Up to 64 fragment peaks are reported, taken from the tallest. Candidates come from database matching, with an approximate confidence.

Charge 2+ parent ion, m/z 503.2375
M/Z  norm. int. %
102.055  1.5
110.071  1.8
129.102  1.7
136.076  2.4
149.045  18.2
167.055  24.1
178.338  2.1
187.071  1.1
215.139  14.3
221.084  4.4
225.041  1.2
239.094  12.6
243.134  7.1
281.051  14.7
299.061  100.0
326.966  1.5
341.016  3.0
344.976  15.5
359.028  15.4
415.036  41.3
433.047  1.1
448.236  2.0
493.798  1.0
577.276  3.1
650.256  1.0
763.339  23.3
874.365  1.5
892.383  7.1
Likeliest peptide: LEGEEC(+57.02)RL
Probability correct: 99%
PTMs: carbamidomethylation on C6
Monoisotopic mass: 1004.4597 Da
Share of listed intensity explained: 18%
Order taken from the database: G3-E4, C6-R7
Marked peaks:
102.055: E immonium
215.139: a2
243.134: b2
448.236: y3
577.276: y4
763.339: y6
874.365: b7
892.383: y7

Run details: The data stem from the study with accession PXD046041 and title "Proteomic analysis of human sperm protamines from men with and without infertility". In terms of species, the sample is from Homo sapiens. Conditions of this sample: material: sperm; extract: acid-extracted protamines, gel bands of protamine 1 and 2. The proteins had been digested by chymotrypsin. Acquired on Orbitrap Fusion Lumos.